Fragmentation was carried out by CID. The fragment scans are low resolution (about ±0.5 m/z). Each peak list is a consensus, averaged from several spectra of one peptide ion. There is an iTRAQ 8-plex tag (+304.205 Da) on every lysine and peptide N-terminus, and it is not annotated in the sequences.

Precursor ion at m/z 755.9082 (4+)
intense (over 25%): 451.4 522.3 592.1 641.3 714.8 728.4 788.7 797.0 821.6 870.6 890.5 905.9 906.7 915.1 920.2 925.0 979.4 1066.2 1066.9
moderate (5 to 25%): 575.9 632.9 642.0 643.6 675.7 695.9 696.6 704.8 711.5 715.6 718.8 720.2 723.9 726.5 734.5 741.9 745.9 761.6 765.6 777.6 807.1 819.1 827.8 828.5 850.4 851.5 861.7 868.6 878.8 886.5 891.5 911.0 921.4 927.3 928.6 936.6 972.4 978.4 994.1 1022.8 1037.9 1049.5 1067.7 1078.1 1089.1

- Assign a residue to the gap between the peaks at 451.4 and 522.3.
  With a residue mass of 71.0, alanine (A) matches the gap of 70.9.

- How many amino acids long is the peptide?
  23 amino acid residues.

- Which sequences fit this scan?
  MEVLLGSDDGSLAFVPSEFTVAK, probability 0.99

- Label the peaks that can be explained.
  451.4	y1
522.3	y2
592.1	y8++
641.3	y9++
704.8	b11++
761.6	b12++
797.0	b13++
807.1	y12++
850.4	y13++
890.5	b5
891.5	b5 iso1
920.2	b15++
936.6	y15++
994.1	y16++
1037.9	y17++
1066.2	y18++

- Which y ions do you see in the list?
  y1, y2, y8, y9, y12, y13, y15, y16, y17 and y18.

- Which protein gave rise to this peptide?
  Plastocyanin minor isoform, chloroplastic (PETE, P11490), residues 73 to 95.

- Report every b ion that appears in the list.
  b5, b11, b12, b13 and b15.